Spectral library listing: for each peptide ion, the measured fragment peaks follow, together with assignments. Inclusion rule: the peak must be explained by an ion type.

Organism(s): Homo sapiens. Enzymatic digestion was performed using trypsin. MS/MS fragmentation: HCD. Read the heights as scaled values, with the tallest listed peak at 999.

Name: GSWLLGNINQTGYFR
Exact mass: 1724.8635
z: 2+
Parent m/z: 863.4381
    159.09  425 imm(W)
    175.12  119 y1
    272.18  75 internal-WL-CO
    300.17  76 internal-WL
    313.13  557 b3-H2O
    322.19  205 y2
    331.14  343 b3
    416.23  174 a4
    426.21  142 b4-H2O
    444.22  378 b4
    485.25  86 y3
    529.31  144 a5
    539.30  207 b5-H2O
    542.27  318 y4
    557.31  136 b5
    596.32  62 b6-H2O
    643.32  308 y5
    711.35  161 b7-NH3
    771.38  135 y6
    824.43  103 b8-NH3
    841.46  71 b8
    885.42  688 y7
    998.50  220 y8
    1112.55  230 y9
    1169.57  999 y10
    1282.65  292 y11
    1395.75  52 y12
//
Estimated probability: 99%

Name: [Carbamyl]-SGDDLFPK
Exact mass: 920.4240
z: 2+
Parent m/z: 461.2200
    103.05  172 a1
    120.08  84 imm(F)
    129.10  110 y1-H2O
    130.09  72 y1-NH3
    131.05  190 b1
    147.11  162 y1
    170.06  47 b2-H2O
    226.16  138 y2-H2O
    227.14  18 y2-NH3
    244.17  999 y2
    288.08  59 internal-GDD
    344.15  38 internal-DDL
    391.23  186 y3
    401.17  58 internal-GDDL
    418.12  48 b4
    504.32  92 y4
    619.34  130 y5
    734.37  154 y6
    791.39  250 y7
//
Estimated probability: 99%

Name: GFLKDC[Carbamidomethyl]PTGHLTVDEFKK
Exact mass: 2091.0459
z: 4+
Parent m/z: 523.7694
    147.11  399 y1
    177.10  999 a2
    205.10  171 b2
    275.21  221 y2
    308.17  298 internal-GHL
    422.27  173 y3
    429.25  92 b4-NH3
    533.31  163 y4-H2O
    666.34  210 y5
    686.37  258 y12 2+
    765.41  171 y6
    866.47  388 y7
    979.54  185 y8
//
Estimated probability: 99%

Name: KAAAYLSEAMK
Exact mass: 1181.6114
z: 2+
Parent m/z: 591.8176
    129.10  999 y1-H2O
    130.09  154 y1-NH3
    136.08  69 imm(Y)
    147.11  273 y1
    182.13  69 b2-H2O
    200.14  150 b2
    217.08  48 internal-SE
    254.15  54 b3-NH3
    278.16  155 y2
    306.15  58 internal-AAY
    342.21  120 b4
    349.19  250 y3
    401.21  45 internal-LSEA
    419.23  48 internal-AAYL
    478.23  70 y4
    505.28  56 b5
    565.27  253 y5
    583.30  130 parent-NH3 2+
    618.36  49 b6
    678.35  291 y6
    705.39  44 b7
    834.44  121 b8
    841.41  315 y7
    905.47  207 b9
    912.46  293 y8
    983.49  658 y9
    1036.52  65 b10
    1054.53  603 y10
//
Estimated probability: 99%

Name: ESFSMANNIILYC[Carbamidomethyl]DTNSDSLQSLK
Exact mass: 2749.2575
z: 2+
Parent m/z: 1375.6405
    120.08  169 imm(F)
    147.11  128 y1
    342.18  197 internal-NNI
    347.23  363 y3
    413.21  133 internal-ANNI
    433.17  322 b4-H2O
    475.29  280 y4
    564.21  216 b5-H2O
    588.37  128 y5
    635.25  278 b6-H2O
    675.40  459 y6
    767.30  123 b7
    790.43  141 y7
    863.33  166 b8-H2O
    864.32  437 b8-NH3
    877.46  208 y8
    881.34  246 b8
    976.42  503 b9-H2O
    991.51  200 y9
    994.43  399 b9
    1092.56  426 y10
    1207.58  300 y11
    1367.61  959 y12
    1530.67  999 y13
    1643.76  952 y14
    1756.85  680 y15
//
Estimated probability: 99%